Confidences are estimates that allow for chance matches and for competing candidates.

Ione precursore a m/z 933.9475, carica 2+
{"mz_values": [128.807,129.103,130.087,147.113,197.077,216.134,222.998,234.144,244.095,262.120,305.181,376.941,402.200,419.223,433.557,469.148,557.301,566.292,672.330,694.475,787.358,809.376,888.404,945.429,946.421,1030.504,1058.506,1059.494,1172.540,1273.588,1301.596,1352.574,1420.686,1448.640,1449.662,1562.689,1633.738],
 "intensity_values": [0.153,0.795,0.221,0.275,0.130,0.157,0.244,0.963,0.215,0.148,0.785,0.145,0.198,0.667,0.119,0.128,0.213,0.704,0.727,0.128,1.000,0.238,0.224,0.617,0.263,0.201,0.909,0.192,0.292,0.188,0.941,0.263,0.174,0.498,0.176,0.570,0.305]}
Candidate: RTGLEDDTGINEFNASK
Probability correct: 99%
Other possibilities: nothing close
PTMs: none
Molecular formula: C77H123N23O31
Monoisotopic mass: 1865.8755 Da
Precursor error: +2.6 ppm
Matched intensity: 77%
Backbone bonds with an ion: 12 of 16
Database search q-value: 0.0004
From protein: Uncharacterized protein (SMACR_09109, A0A8S8ZIB2)
Residues: 33-49
Protein's organism: Sordaria macrospora
Order not shown by the fragments: R1-E5
Peak assignments: 787.358 is b7 | 234.144 is y2 | 1301.596 is b12 | 1058.506 is b10 | 129.103 is y1-18 | 305.181 is y3 | 672.330 is b6 | 566.292 is y5 | 419.223 is y4 | 945.429 is b9 | 1562.689 is b14 | 1633.738 is b15 | 1172.540 is b11 | 147.113 is y1 | 809.376 is y7 | 888.404 is b8 | 130.087 is y1-17 | 557.301 is b5 | 402.200 is y4-17 | 216.134 is y2-18 | 262.120 is FN internal

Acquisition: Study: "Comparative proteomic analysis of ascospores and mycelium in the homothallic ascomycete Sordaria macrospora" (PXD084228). The sample material stems from Sordaria macrospora. The sample: genotype: wild type; medium: SWG medium. The enzyme used for digestion was trypsin. MS2 spectra: HCD, acquired on Q Exactive HF.